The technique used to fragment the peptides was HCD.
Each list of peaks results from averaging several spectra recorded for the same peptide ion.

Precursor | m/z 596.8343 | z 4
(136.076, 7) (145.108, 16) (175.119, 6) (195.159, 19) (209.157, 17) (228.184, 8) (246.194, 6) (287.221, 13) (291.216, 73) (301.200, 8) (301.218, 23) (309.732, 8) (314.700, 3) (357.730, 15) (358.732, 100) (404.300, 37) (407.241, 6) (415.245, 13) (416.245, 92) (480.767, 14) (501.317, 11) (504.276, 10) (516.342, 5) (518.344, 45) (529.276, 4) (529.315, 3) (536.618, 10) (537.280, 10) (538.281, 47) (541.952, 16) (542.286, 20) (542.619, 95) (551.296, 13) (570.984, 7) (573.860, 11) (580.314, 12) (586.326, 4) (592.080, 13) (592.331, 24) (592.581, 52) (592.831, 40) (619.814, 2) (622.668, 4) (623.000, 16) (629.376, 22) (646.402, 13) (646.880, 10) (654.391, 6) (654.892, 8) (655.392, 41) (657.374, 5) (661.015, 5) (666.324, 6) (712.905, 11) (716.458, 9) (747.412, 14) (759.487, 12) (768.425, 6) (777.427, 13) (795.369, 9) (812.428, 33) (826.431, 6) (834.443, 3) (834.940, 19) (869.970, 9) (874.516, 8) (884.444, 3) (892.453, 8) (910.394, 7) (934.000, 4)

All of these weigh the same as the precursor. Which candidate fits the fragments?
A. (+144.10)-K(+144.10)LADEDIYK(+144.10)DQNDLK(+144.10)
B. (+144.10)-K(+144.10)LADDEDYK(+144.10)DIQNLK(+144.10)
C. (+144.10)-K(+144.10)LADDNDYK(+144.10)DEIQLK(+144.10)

B, peptide (+144.10)-K(+144.10)LADDEDYK(+144.10)DIQNLK(+144.10). Counting the matched b and y ions gives 14 for A, 27 for B and 11 for C.

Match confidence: very strong, 99%
Peak labels: 358.73 is b4++, 542.62 is b10+++, 416.25 is b5++, 291.22 is y1+, 592.58 is precursor-NH3++++, 538.28 is b7++, 518.34 is y3+, 655.39 is y8++, 592.83 is precursor-NH3++++ isotope, 404.30 is y2+, 592.33 is precursor-H2O++++, 301.22 is b3++, 629.38 is y4-NH3+, 834.94 is y11++, 209.16 is b1++, 623.00 is b12+++, 145.11 is tag ion, 480.77 is b6++, 646.40 is y4+, 777.43 is y10++, 551.30 is int(DYK(+144.10)), 580.31 is b11+++, 759.49 is y5+, 573.86 is y7++, 501.32 is y3-NH3+, 712.91 is y9++, 646.88 is y8-NH3++, 504.28 is b9+++, 716.46 is b4+, 869.97 is b11++, 892.45 is y12++, 874.52 is y6+, 136.08 is imm Y, 826.43 is y11-NH3++, 768.43 is y10-H2O++, 666.32 is int(DYK(+144.10)D), 407.24 is b5-H2O++, 661.02 is b13+++, 529.28 is b7-H2O++, 934.00 is b12++, 619.81 is b8++